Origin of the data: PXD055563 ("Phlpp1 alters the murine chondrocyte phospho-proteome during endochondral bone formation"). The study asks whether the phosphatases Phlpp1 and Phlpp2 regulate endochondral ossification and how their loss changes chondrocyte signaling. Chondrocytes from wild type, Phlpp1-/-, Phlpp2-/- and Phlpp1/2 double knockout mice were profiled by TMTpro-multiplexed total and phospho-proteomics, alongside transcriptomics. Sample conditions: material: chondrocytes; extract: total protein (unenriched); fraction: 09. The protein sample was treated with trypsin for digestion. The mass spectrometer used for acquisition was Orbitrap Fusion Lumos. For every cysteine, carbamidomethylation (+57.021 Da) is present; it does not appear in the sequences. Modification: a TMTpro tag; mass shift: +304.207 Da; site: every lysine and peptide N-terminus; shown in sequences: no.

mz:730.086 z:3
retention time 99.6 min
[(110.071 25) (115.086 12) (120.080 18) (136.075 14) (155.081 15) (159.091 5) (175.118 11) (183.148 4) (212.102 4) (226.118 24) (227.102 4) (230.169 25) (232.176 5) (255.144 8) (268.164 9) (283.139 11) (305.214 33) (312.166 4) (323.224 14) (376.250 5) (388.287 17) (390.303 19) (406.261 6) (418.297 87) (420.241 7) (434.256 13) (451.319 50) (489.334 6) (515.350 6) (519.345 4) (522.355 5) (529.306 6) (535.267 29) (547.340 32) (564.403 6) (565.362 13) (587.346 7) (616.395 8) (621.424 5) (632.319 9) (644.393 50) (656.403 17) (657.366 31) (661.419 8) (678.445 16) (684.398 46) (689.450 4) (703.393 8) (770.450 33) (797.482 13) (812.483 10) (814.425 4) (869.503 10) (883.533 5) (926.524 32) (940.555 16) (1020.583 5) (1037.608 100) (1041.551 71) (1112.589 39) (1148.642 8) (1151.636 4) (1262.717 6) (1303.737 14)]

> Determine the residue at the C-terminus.
It is arginine (R).

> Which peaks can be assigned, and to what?
y1 +R 175.118
y5 529.306
y7 +GA 657.366
y8 +L 770.450
y9 +I 883.533
y10 +G 940.555
y11 +P 1037.608
y13 +PQ 1262.717
b1 +L 418.297
b2 +P 515.350
b3 +E 644.393
b5 +PA 812.483
b6 +G 869.503
b7 +G 926.524
b9 +PQ 1151.636
y2-NH3 255.144
y3-NH3 312.166
y11-NH3 1020.583
y12-NH3 1148.642
a1 390.303
a3 616.395
internal GP 155.081
internal GGP 212.102
internal PQ 226.118
internal PE 227.102
internal PGI 268.164
internal GPQ 283.139
whole tag 305.214

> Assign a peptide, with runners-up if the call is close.
LPEPAGGPQPGILGAVTGPR
How sure: confident, 99%